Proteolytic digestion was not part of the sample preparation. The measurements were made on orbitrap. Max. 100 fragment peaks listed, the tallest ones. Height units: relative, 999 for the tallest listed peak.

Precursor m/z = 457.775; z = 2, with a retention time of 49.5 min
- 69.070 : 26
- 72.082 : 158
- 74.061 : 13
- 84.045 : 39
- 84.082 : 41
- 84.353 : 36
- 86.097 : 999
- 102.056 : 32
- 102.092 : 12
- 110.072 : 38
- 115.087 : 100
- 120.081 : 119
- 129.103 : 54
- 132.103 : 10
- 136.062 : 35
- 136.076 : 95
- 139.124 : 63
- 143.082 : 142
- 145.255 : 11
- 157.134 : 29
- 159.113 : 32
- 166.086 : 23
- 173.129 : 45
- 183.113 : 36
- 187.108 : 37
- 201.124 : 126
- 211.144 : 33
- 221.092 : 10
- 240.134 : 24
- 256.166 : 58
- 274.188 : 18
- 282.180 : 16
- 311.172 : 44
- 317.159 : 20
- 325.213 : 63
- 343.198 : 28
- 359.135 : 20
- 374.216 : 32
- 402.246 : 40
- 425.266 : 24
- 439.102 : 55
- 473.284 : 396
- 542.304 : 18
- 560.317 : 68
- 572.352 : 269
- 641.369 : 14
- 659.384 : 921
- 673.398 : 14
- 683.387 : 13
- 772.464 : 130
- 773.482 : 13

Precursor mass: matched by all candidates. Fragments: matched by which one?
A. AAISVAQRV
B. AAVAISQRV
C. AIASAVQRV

A

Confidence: almost certain, 99%
Assignments: 274.19 = y2 | 402.25 = y3 | 473.28 = y4 | 572.35 = y5 | 659.38 = y6 | 772.46 = y7 | 143.08 = b2 | 256.17 = b3 | 343.20 = b4 | 641.37 = b7 | 115.09 = a2 | 159.11 = int(SV-CO) | 173.13 = int(IS-CO) | 183.11 = int(IS-H2O) | 187.11 = int(SV) | 201.12 = int(IS) | 72.08 = imm V | 84.05 = imm Q-NH3 | 86.10 = imm L/I